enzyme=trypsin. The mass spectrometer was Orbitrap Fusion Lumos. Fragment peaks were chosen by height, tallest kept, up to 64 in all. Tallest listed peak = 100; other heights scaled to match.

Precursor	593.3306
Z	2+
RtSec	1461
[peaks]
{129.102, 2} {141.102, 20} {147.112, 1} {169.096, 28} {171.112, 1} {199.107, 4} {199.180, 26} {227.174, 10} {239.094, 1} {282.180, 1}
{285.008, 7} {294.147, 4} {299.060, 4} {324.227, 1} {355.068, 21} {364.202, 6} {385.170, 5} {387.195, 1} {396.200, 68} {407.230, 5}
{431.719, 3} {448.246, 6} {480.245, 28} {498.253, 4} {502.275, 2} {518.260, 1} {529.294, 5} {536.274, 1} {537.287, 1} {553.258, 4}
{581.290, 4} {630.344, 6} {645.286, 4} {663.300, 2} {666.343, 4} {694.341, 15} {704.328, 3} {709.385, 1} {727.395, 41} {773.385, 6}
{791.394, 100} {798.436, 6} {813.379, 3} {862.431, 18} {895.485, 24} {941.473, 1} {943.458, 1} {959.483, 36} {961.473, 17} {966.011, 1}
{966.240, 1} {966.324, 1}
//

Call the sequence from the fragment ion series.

Taking the precursor at m/z 593.3306 with its charge of 2+, we get a neutral mass of 1184.647 Da.

y ions: C-terminus first, starting mass water plus a proton (19.018):
y1 147.112: +128.094 = K
y2 294.147: +147.035 = M(+15.99)
y3 407.230: +113.083 = L/I
y4 536.274: +129.044 = E
y6 694.341: +158.067 = a gap consistent with A + S, or G + T
y7 791.394: +97.053 = P
y8 862.431: +71.037 = A
y9 959.483: +97.052 = P
Final y -> MH+: 226.17 = perhaps L/I + L/I

The b ladder begins at 1.007 (a proton) and is read from the N-terminus:
b2 227.174: +226.167 = perhaps L/I + L/I
b3 324.227: +97.053 = P

Sequence with mass gaps: (226.167 Da)PAP(158.067 Da)ELM[Oxidation]K. L = Leu or Ile.

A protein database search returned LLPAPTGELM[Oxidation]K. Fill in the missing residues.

226.167 = LL (calculated 226.168)
158.067 = TG (calculated 158.069)
The peptide's calculated mass is 1184.647 Da.

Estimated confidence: secure, 99%
Ions assigned:
129.102  y1-H2O
141.102  PA-CO internal
147.112  y1
169.096  PA internal
171.112  PT-CO internal
199.107  PT internal
199.180  a2
227.174  b2
282.180  LPA internal
294.147  y2
324.227  b3
364.202  y7-CH4SO++
385.170  PTGE internal
387.195  y7-H2O++
396.200  y7++
407.230  y3
431.719  y8++
448.246  y9-CH4SO++
480.245  y9++
498.253  PTGEL internal
518.260  y4-H2O
529.294  y5-CH4SO
536.274  y4
553.258  PAPTGE internal
630.344  y6-CH4SO
645.286  PTGELM[Oxidation] internal
694.341  y6
727.395  y7-CH4SO
773.385  y7-H2O
791.394  y7
798.436  y8-CH4SO
862.431  y8
895.485  y9-CH4SO
941.473  y9-H2O
959.483  y9